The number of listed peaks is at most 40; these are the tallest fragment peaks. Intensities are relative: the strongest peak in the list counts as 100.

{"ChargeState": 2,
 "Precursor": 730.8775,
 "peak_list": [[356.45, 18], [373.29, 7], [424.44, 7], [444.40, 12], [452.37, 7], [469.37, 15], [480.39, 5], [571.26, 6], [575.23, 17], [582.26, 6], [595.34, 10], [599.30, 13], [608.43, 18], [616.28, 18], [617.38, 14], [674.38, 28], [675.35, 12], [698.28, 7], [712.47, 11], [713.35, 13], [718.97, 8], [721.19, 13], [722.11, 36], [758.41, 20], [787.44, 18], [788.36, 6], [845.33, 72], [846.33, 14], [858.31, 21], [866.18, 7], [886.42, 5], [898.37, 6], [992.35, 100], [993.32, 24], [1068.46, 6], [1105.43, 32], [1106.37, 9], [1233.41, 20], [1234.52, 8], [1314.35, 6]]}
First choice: INQLFSYDGYLK 0.99
Modified residues: none | Calculated monoisotopic mass: 1459.7347 Da | Mass error: +3.9 ppm | Bonds covered: 9 of 11 | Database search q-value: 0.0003 | Species: Bemisia tabaci | Observed mass: 1459.740 Da | Residues the ladder does not order: G9-L11
Assigned peaks:
y4: 480.39
y5: 595.34
y6: 758.41
y7: 845.33
y8: 992.35
y9: 1105.43
y10: 1233.41
y11^2+: 674.38
b4: 469.37
b5: 616.28
b7: 866.18
b11: 1314.35
y10-H2O^2+: 608.43
b4-NH3: 452.37
b5-NH3: 599.30
precursor-H2O^2+: 722.11
y7 isotope: 846.33
y8 isotope: 993.32
y9 isotope: 1106.37
y10 isotope: 1234.52

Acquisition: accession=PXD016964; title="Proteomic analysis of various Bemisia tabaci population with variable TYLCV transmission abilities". The sample was taken from Bemisia tabaci. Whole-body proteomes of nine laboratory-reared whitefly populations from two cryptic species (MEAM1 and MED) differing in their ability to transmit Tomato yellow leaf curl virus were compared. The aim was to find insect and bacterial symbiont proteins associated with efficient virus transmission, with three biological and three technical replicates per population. For digestion, trypsin was used. Measured on LTQ Orbitrap Velos. Fragments were measured at unit resolution, so match them within 0.5 m/z.